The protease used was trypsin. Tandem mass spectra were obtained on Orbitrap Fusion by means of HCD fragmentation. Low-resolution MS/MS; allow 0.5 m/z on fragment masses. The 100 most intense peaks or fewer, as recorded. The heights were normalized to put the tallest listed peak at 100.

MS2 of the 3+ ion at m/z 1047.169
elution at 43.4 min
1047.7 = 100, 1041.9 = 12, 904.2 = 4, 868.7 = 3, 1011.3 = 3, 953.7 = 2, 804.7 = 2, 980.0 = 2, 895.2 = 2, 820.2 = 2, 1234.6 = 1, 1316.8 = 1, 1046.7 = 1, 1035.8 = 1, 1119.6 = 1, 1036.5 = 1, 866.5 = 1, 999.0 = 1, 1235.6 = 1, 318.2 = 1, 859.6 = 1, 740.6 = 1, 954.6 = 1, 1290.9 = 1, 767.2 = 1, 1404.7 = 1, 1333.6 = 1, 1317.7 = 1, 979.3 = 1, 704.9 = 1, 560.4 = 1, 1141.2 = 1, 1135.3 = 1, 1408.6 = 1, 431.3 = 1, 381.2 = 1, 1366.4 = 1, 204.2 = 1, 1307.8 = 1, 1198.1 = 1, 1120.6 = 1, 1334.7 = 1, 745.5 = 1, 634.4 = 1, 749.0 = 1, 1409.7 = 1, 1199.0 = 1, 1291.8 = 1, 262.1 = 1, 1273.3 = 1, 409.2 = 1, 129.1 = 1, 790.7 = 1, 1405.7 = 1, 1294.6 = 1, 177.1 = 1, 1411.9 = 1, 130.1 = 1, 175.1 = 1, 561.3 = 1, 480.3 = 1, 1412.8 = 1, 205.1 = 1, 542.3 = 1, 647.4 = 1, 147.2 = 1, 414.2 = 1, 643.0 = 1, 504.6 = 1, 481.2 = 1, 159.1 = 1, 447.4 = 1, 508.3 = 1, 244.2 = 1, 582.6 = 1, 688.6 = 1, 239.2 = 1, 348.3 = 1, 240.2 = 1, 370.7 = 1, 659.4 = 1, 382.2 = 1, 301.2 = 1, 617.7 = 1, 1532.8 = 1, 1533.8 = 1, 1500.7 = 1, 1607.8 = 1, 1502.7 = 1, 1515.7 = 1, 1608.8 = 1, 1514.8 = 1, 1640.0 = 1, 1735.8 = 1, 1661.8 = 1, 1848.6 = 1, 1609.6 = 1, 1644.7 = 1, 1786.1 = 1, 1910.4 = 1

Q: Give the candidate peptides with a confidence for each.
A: GFGFVSFERHEDAQKAVDEMNGKELNGK (prob. 0.99)

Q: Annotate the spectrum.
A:
- 129.1: y1-H2O
- 177.1: a2
- 204.2: y2
- 262.1: b3
- 318.2: y3
- 381.2: a4
- 409.2: b4
- 431.3: y4
- 480.3: a5
- 542.3: y5-H2O
- 560.4: y5
- 561.3: y5 isotope
- 647.4: b11++
- 740.6: b13++
- 745.5: y7
- 767.2: y14++
- 804.7: b14++
- 859.6: y8
- 866.5: y16++
- 868.7: b15++
- 895.2: b16-H2O++
- 904.2: b16++
- 953.7: b17++
- 1011.3: b18++
- 1119.6: y10
- 1120.6: y10 isotope
- 1135.3: y20++
- 1141.2: b20++
- 1198.1: b21++
- 1234.6: y11
- 1235.6: y11 isotope
- 1273.3: y22++
- 1290.9: b23++
- 1307.8: y23-H2O++
- 1316.8: y23++
- 1333.6: y12
- 1334.7: y12 isotope
- 1366.4: y24++
- 1404.7: y13
- 1405.7: y13 isotope
- 1408.6: b12
- 1409.7: b12 isotope
- 1411.9: b25++
- 1532.8: y14
- 1533.8: y14 isotope
- 1607.8: b14
- 1608.8: b14 isotope
- 1735.8: b15

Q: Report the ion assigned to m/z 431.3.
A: The annotation at m/z 431.3 is y4, which stands for the last 4 residues (LNGK), charge 1+.

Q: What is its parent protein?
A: Polyadenylate-binding protein 1 (Pabpc1, P29341), residues 232 to 259 (other genes whose proteins hold it: 2).